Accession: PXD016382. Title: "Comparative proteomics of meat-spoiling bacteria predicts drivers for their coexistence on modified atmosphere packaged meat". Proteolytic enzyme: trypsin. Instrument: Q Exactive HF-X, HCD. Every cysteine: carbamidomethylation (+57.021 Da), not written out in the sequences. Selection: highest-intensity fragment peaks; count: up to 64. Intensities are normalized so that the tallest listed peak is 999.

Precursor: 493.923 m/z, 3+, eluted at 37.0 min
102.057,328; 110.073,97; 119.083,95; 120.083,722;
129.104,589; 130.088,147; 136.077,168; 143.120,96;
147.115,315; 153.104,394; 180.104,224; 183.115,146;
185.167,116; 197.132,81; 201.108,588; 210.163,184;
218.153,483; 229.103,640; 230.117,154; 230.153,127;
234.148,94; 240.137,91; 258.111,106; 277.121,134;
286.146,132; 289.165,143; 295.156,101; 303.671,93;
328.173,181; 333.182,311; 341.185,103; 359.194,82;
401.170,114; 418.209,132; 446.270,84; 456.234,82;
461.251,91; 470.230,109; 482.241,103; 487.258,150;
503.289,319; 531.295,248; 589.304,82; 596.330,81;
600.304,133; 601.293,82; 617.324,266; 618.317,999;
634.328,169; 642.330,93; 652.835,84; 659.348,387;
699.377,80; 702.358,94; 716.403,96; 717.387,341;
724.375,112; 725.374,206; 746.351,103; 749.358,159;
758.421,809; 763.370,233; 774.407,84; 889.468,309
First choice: TKEQFEVN[Deamidated]GIDAK, high
Mods: deamidation on N8
Formula: C64H102N16O24
Backbone bonds with an ion: 11 of 12
Species: Carnobacterium divergens
Order not shown by the fragments: T1-K2
Peak assignments: [(102.06, "imm E"), (120.08, "imm F"), (129.10, "y1-18"), (130.09, "y1-17"), (147.12, "y1"), (180.10, "b3^2"), (218.15, "y2"), (230.15, "b2"), (286.15, "int N[Deamidated]GI"), (333.18, "y3"), (341.19, "b3-18"), (359.19, "b3"), (401.17, "int EVN[Deamidated]G"), (446.27, "y4"), (470.23, "b4-17"), (487.26, "b4"), (503.29, "y5"), (600.30, "y6-18"), (601.29, "y6-17"), (618.32, "y6"), (634.33, "b5"), (699.38, "y7-18"), (717.39, "y7"), (746.35, "b6-17"), (763.37, "b6")]